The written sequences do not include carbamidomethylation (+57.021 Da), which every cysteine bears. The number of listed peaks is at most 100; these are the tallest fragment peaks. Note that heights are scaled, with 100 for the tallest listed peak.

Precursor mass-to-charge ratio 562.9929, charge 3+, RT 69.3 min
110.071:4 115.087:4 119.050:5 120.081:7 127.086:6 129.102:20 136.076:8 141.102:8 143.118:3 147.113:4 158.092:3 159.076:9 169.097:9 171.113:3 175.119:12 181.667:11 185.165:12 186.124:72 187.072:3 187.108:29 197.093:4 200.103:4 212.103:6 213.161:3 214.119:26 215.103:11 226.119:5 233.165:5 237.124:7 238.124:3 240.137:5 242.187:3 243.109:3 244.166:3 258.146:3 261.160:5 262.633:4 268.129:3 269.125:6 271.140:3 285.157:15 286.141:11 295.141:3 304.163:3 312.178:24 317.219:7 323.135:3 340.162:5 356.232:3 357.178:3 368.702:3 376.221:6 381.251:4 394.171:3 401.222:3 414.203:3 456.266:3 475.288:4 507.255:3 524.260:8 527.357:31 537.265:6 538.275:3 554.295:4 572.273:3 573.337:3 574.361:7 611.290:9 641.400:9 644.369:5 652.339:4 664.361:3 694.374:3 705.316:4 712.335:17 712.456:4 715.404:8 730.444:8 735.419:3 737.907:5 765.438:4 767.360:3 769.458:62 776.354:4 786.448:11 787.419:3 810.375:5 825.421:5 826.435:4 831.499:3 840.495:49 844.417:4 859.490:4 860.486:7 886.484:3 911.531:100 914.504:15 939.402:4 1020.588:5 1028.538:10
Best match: LVAEKDSITGVVVASAK
Certainty: high, 90%
Mods: none
Elemental formula: C74H131N19O25
Monoisotopic mass: 1685.9564 Da
Matched intensity: 8%
Observed mass: 1685.957 Da
Stretches of unproven order: L1-V2, A3-I8, G10-V11, A14-S15
Marked peaks:
y1-H2O: 129.102
y1: 147.113
a2: 185.165
b2: 213.161
y4: 376.221
y5: 475.288
y6: 574.361
y8: 730.444
b15++: 735.419
y15++: 737.907
y9: 831.499
Probably mixed in: LKNPMNYLTSPDHR, charge 3, m/z 562.62; its peaks: y1 175.119, b2 242.187, y2 312.178, b3 356.232, y4 524.260, y5 611.290, y7 825.421

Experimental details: Organism of origin: Mycobacterium tuberculosis H37Rv. Proteolysis: trypsin. Data were collected on Orbitrap Eclipse.